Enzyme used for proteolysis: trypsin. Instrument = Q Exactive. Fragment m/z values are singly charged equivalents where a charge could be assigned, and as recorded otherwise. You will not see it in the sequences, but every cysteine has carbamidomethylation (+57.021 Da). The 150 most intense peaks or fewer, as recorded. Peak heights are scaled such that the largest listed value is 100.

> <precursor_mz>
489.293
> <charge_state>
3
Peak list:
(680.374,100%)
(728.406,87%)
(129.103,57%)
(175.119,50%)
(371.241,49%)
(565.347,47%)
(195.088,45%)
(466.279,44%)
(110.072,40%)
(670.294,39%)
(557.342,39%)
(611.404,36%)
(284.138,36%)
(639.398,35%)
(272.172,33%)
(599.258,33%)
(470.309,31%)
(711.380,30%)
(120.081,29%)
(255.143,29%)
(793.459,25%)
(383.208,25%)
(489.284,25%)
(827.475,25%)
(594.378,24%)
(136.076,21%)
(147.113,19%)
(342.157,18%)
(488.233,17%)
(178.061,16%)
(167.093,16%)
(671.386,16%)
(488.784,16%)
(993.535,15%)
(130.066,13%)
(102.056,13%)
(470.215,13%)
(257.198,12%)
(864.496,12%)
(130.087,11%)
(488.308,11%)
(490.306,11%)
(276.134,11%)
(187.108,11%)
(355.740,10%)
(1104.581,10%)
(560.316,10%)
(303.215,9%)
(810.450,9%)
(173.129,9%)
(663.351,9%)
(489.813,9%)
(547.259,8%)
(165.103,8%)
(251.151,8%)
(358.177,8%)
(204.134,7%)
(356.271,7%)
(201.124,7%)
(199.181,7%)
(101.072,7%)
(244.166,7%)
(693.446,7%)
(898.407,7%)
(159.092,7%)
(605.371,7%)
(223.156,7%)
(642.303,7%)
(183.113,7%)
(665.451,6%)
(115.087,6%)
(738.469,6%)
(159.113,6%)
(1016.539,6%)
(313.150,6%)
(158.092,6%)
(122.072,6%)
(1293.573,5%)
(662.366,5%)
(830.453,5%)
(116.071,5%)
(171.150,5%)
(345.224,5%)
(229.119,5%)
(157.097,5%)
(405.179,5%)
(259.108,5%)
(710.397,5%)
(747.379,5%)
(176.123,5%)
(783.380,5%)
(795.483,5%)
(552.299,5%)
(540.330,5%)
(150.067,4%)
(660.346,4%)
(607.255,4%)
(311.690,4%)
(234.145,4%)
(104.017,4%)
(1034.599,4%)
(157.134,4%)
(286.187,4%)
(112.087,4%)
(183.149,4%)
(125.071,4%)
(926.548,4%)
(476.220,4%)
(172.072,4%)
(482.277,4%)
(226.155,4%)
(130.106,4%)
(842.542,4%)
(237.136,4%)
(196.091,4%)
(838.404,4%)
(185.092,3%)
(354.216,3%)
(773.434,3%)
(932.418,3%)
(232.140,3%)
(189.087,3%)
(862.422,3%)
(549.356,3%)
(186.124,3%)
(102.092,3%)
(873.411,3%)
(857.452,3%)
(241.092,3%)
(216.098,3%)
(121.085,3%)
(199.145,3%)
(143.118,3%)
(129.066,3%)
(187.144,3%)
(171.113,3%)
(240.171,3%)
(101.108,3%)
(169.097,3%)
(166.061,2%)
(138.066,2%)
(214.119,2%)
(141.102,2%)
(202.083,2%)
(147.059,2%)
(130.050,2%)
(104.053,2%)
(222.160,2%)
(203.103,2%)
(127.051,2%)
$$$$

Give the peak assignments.
175.119	y1
272.172	y2
371.241	y3
186.124	y3++
470.309	y4
557.342	y5
671.386	y6
728.406	y7
827.475	y8
926.548	y9
257.198	b2
129.103	b2++
540.330	b4
639.398	b5
738.469	b6
795.483	b7
158.092	y1-NH3
255.143	y2-NH3
354.216	y3-NH3
710.397	y7-H2O
711.380	y7-NH3
810.450	y8-NH3
240.171	b2-NH3
311.690	b5-NH3++
101.108	a1
611.404	a5
383.208	int. PWV
482.277	int. PWVV
112.087	immonium R-NH3
159.092	immonium W
176.123	y1 13C

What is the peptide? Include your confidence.
KKPWVVGNSVVPR 0.99

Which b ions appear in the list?
b2, b4, b5, b6 and b7.